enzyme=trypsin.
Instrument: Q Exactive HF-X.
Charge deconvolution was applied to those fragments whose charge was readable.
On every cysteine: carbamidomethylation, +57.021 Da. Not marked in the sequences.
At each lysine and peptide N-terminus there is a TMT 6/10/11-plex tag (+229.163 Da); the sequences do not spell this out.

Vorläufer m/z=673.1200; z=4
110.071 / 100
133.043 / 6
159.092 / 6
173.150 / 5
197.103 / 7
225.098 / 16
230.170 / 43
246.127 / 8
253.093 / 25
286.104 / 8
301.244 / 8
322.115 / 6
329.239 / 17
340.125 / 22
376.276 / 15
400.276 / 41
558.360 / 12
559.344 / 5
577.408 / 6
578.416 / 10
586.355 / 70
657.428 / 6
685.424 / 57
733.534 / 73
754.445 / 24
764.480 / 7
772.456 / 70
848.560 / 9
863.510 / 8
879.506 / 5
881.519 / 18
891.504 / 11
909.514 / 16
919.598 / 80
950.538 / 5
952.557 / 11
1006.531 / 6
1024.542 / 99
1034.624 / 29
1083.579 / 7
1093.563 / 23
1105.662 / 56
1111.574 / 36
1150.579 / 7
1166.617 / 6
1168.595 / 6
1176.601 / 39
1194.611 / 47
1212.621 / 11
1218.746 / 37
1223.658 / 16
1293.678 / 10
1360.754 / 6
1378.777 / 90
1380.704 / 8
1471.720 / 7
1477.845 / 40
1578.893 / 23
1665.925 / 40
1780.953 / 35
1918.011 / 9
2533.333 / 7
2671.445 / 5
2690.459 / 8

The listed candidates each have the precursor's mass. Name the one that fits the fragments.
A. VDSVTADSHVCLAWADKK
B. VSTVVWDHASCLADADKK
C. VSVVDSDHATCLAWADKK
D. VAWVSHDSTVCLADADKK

The answer is D.

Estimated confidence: 0.99
Marked peaks:
ion	m/z
imm H	110.071
b7	1024.542
y8	1378.777
y4	919.598
y2	733.534
b3	586.355
b5	772.456
b4	685.424
y6	1105.662
b9-H2O	1194.611
cleaved tag	230.170
b2	400.276
y9	1477.845
y11	1665.925
y7	1218.746
b8	1111.574
y12	1780.953
y5	1034.624
internal HD	253.093
b5-H2O	754.445
y10	1578.893
b8-H2O	1093.563
internal SHD	340.125
a6	881.519
b1	329.239
b6	909.514
internal SH	225.098
y1	376.276
a3	558.360
b9	1212.621
b6-H2O	891.504
b10-H2O	1293.678
y3	848.560
y13	1918.011
a1	301.244
a8	1083.579
internal SH-CO	197.103
b11	1471.720
a4	657.428
b7-H2O	1006.531
imm C(cam)	133.043
imm W	159.092
internal SHD-H2O	322.115